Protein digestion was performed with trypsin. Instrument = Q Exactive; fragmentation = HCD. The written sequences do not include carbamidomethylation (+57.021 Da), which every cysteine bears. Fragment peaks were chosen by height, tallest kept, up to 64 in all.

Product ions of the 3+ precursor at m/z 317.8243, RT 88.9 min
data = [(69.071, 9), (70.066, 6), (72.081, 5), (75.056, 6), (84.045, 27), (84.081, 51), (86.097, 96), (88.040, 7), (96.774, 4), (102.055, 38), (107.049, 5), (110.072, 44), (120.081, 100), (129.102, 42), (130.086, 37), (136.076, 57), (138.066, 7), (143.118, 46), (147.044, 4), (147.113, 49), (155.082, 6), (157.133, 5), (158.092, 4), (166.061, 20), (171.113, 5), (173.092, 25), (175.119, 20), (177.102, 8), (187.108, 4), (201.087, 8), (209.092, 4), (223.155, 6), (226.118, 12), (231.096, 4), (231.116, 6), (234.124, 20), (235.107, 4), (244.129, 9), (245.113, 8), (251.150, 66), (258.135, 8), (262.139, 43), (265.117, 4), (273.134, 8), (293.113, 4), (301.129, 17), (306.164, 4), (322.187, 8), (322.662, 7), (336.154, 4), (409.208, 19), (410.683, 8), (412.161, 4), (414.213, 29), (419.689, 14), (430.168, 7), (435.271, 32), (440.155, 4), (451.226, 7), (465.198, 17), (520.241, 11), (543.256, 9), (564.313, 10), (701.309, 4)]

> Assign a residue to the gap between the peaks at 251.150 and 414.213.
Delta = 163.063; match: tyrosine (Y) (residue mass 163.063).

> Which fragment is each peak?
[(147.113, "y1 +K"), (262.139, "y2 +D"), (409.208, "y3 +F"), (701.309, "y5 +YE"), (419.689, "y6++ +H"), (251.150, "b2 +IH"), (414.213, "b3 +Y"), (543.256, "b4 +E"), (129.102, "y1-H2O"), (130.086, "y1-NH3"), (244.129, "y2-H2O"), (245.113, "y2-NH3"), (520.241, "y4-H2O"), (410.683, "y6-H2O++"), (223.155, "a2"), (265.117, "internal YE-CO"), (273.134, "internal HY-CO"), (293.113, "internal YE"), (301.129, "internal HY"), (84.045, "imm(E-H2O)"), (84.081, "imm(K-NH3)"), (86.097, "imm(L/I)"), (88.040, "imm(D)"), (102.055, "imm(E)"), (110.072, "imm(H)"), (120.081, "imm(F)"), (136.076, "imm(Y)")]

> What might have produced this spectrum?
IHYEFDK (99%)